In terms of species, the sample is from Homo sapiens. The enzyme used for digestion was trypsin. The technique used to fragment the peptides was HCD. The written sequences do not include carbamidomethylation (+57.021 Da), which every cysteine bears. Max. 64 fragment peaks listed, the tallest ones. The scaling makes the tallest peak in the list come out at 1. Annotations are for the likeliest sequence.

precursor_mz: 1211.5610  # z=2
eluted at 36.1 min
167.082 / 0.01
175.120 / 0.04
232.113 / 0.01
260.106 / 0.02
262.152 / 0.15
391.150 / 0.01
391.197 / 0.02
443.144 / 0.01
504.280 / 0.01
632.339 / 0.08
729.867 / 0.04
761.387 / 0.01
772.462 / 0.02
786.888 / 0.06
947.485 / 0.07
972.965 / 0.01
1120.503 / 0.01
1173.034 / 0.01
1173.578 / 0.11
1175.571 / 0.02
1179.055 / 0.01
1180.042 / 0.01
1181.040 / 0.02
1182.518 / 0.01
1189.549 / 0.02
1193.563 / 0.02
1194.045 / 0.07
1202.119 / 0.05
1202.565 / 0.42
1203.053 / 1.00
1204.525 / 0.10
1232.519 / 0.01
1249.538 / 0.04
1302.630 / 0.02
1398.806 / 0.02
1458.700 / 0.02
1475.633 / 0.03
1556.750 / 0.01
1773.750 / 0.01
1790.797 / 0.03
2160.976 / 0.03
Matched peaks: 175.120: y1 +R, 262.152: y2 +S, 391.197: y3 +E, 504.280: y4 +L, 632.339: y5 +Q, 761.387: y6 +E, 947.485: y8 +SV, 1173.578: y10 +PE, 1302.630: y11 +E, 729.867: y12^2 +R, 786.888: y13^2 +N, 972.965: y17^2, 260.106: b2 +QM, 391.150: b3 +M, 1120.503: b10, 1249.538: b11 +E, 1475.633: b13 +PE, 1790.797: b16 +SVE, 2160.976: b19 +QLE, 1232.519: b11-NH3, 1773.750: b16-NH3, 232.113: a2, 1202.565: precursor-H2O^2, 1203.053: precursor-NH3^2
Proposed sequence: QMMSATAQ[Deamidated]NREPESVEQLESR
Probability: 0.70
Not ruled out: QMMSATAQN[Deamidated]REPESVEQLESR (confidence 0.25)
The site of the modification is ambiguous.
From protein: Sorting nexin-8 (SNX8, Q9Y5X2) | Protein positions: 355-375